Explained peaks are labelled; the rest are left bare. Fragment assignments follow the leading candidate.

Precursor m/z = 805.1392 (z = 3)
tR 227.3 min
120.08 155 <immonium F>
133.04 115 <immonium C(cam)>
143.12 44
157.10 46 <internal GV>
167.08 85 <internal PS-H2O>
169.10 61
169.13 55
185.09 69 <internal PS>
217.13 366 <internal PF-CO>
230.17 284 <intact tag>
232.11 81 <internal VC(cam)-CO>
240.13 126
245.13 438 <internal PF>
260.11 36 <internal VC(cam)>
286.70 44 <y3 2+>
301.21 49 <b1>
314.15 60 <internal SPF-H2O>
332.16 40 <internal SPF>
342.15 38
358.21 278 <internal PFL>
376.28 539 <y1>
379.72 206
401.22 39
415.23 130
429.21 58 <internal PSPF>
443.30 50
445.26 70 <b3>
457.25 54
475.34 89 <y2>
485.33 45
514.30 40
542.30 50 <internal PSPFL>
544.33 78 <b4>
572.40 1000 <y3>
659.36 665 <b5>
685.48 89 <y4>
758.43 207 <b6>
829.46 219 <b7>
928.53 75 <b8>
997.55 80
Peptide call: (tmt)-ASGVDVAVC(cam)VPSPFLIPVK(tmt)
Confidence in the match: 0.99
Elemental formula: C106[13C]8H187N23[15N]2O29S
Bond coverage: 11 of 18
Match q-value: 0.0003
Measured neutral mass: 2412.396 Da

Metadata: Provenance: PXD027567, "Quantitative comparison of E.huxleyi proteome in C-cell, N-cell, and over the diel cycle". The sample is from Emiliania huxleyi. Enzymatic digestion was performed using trypsin. MS2 spectra: HCD, acquired on Q Exactive HF.